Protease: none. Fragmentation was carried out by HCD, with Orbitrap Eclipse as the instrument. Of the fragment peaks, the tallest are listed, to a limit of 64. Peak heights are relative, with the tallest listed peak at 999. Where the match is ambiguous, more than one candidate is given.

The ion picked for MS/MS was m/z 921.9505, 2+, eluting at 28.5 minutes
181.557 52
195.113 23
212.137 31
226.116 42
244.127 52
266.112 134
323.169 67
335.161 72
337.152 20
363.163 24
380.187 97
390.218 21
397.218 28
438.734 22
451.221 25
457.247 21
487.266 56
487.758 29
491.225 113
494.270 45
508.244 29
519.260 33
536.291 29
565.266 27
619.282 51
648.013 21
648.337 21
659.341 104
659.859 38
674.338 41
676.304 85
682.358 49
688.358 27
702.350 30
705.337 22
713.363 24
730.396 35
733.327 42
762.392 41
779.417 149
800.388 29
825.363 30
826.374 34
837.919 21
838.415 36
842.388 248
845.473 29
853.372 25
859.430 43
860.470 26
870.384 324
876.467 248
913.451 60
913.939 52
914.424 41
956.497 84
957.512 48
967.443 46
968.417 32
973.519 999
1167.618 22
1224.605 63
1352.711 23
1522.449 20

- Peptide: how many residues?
  18 residues long.

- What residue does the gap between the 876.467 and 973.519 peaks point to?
  Gap 97.052: proline (P), residue mass 97.053.

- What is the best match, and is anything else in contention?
  * (pyro)-QGPPQQGGHPPPPQGRPQ (prob. 99%)

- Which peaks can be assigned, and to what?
  y_2 = 244.127 | y_4 = 457.247 | y_6 = 682.358 | y_7 = 779.417 | y_8 = 876.467 | y_9 = 973.519 | y_9²⁺ = 487.266 | y_11 = 1167.618 | y_12 = 1224.605 | y_16²⁺ = 837.919 | b_3 = 266.112 | b_4 = 363.163 | b_5 = 491.225 | b_6 = 619.282 | b_7 = 676.304 | b_8 = 733.327 | b_9 = 870.384 | b_10 = 967.443 | b_16²⁺ = 800.388 | y_7-NH3 = 762.392 | y_8-NH3 = 859.430 | y_9-NH3 = 956.497 | b_9-NH3 = 853.372 | a_9 = 842.388 | parent-NH3²⁺ = 913.451 | int(PP) = 195.113 | int(PPQ) = 323.169 | int(PPQGR) = 536.291 | y_16²⁺ 13C = 838.415